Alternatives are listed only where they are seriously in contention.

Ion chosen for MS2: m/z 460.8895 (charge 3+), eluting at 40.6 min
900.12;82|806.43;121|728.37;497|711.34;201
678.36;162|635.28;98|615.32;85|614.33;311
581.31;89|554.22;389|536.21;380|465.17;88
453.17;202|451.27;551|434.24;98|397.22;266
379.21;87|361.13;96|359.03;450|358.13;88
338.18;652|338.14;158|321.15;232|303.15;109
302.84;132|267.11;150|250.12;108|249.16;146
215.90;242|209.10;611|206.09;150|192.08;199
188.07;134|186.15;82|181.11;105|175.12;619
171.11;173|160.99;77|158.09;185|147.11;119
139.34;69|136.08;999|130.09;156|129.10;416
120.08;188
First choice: AHEDTVNYLYR
Confidence in the match: 99%
Elemental formula: C61H89N17O20
Calculated monoisotopic mass: 1379.6470 Da
Error: -0.2 ppm
Backbone bonds with an ion: 9 of 10
Precursor neutral mass: 1379.647 Da
Stretches of unproven order: A1-H2
Assigned peaks: {"imm. Y": 136.08, "y_1-NH3": 158.09, "y_1": 175.12, "a_2": 181.11, "b_2": 209.10, "HE internal": 267.11, "y_2-NH3": 321.15, "b_3": 338.14, "y_2": 338.18, "y_3-NH3": 434.24, "y_3": 451.27, "b_4": 453.17, "b_5-H2O": 536.21, "b_5": 554.22, "y_4": 614.33, "b_6-H2O": 635.28, "y_5-NH3": 711.34, "y_5": 728.37}

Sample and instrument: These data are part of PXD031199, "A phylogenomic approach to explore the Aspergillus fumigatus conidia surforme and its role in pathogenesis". The sample: material: conidial surface peptides (trypsin shaving); medium: potato dextrose agar. The peptides come from proteins digested with trypsin. Source instrument: Q Exactive HF.